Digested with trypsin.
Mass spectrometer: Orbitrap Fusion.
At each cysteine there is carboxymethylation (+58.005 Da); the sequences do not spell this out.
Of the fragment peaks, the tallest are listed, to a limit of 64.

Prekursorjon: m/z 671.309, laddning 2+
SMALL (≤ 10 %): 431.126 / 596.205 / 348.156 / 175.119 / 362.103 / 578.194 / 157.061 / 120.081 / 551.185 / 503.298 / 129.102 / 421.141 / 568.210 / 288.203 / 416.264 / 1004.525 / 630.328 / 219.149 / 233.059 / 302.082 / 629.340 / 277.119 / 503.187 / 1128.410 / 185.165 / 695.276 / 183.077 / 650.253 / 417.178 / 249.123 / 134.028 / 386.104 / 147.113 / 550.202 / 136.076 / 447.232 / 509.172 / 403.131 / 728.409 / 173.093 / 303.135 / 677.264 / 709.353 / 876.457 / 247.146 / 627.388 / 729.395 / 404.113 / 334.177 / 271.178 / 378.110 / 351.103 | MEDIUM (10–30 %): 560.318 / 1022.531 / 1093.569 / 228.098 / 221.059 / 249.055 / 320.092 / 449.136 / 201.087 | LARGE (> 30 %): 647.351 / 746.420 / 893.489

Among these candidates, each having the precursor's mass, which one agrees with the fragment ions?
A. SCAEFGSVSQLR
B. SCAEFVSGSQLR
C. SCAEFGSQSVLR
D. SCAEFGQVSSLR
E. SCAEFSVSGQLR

Answer: B
b and y ions with a match: 12 for A, 15 for B, 10 for C, 10 for D and 12 for E.

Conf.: almost certain
Peak identities: 647.351 is y6; 746.420 is y7; 893.489 is y8; 560.318 is y5; 1022.531 is y9; 1093.569 is y10; 221.059 is a2; 249.055 is b2; 320.092 is b3; 449.136 is b4; 201.087 is AE internal; 431.126 is b4-18; 596.205 is b5; 348.156 is AEF internal; 175.119 is y1; 362.103 is CAE internal; 578.194 is b5-18; 120.081 is imm F; 503.298 is y4; 421.141 is a4; 568.210 is a5; 288.203 is y2; 416.264 is y3; 1004.525 is y9-18; 630.328 is y6-17; 219.149 is FV-28 internal; 233.059 is CA internal; 302.082 is b3-18; 629.340 is y6-18; 277.119 is EF internal; 695.276 is b6; 183.077 is AE-18 internal; 249.123 is EF-28 internal; 509.172 is CAEF internal; 728.409 is y7-18; 173.093 is AE-28 internal; 677.264 is b6-18; 876.457 is y8-17; 247.146 is FV internal; 729.395 is y7-17; 334.177 is FVS internal; 271.178 is y2-17